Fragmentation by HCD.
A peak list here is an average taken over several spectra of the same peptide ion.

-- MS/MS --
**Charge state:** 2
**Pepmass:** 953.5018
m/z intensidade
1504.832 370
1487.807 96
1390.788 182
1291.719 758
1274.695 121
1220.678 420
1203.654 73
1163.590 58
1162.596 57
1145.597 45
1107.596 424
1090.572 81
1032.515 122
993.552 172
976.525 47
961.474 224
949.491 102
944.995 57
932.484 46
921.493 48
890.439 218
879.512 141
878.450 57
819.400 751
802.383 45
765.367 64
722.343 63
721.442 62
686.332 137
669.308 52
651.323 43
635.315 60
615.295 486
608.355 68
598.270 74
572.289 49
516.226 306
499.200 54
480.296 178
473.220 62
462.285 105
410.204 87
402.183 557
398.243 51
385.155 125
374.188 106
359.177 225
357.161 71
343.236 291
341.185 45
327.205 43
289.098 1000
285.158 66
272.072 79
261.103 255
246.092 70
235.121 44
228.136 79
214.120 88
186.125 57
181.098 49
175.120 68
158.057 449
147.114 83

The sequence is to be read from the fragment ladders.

The neutral mass of the precursor (m/z 953.5018, 2+) is 1904.989 Da.

Series: y; read from: C-terminus; start: water plus a proton (19.018):
y1 147.114: +128.096 = K
y3 343.236: +196.122 = tentatively P + V, order unknown
y4 480.296: +137.060 = H
y5 608.355: +128.059 = Q
y6 721.442: +113.087 = L/I
y8 879.512: +158.070 = tentatively A + S, or G + T, order unknown
y9 993.552: +114.040 = N
y10 1107.596: +114.044 = N
y11 1220.678: +113.082 = L/I
y12 1291.719: +71.041 = A
y13 1390.788: +99.069 = V
y14 1504.832: +114.044 = N
From the end of the y ladder to the whole peptide (MH+): 401.16 = a stretch of undetermined residues

b ladder (N-terminus first), start = proton (1.007):
b1 158.057: +157.050 = N with the terminal +43.01
b2 289.098: +131.041 = M
b3 402.183: +113.085 = L/I
b4 516.226: +114.043 = N
b5 615.295: +99.069 = V
b6 686.332: +71.037 = A

Combined: [Carbamyl]-NMLNVALNN[158.070 Da]LQH[196.122 Da]K. These steps give only the mass of each gap. L is written for L/I.

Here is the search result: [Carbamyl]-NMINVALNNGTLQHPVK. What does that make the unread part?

The gap of 158.070 is GT, calculated 158.069.
The gap of 196.122 is PV, calculated 196.121.
Its calculated mass is 1904.989 Da, and the precursor gives 1904.989.

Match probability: 99%
Explained peaks:
147.114,y(1)
343.236,y(3)
480.296,y(4)
608.355,y(5)
721.442,y(6)
879.512,y(8)
993.552,y(9)
1107.596,y(10)
1220.678,y(11)
1291.719,y(12)
1390.788,y(13)
1504.832,y(14)
158.057,b(1)
289.098,b(2)
402.183,b(3)
516.226,b(4)
615.295,b(5)
686.332,b(6)
462.285,y(4)-H2O
976.525,y(9)-NH3
1090.572,y(10)-NH3
1203.654,y(11)-NH3
1274.695,y(12)-NH3
1487.807,y(14)-NH3
272.072,b(2)-NH3
385.155,b(3)-NH3
499.200,b(4)-NH3
598.270,b(5)-NH3
669.308,b(6)-NH3
261.103,a(2)
374.188,a(3)
944.995,p-NH3++
186.125,internal-NV-CO
214.120,internal-NV
228.136,internal-IN
235.121,internal-HP
285.158,internal-NVA
327.205,internal-INV
359.177,internal-MIN
398.243,internal-INVA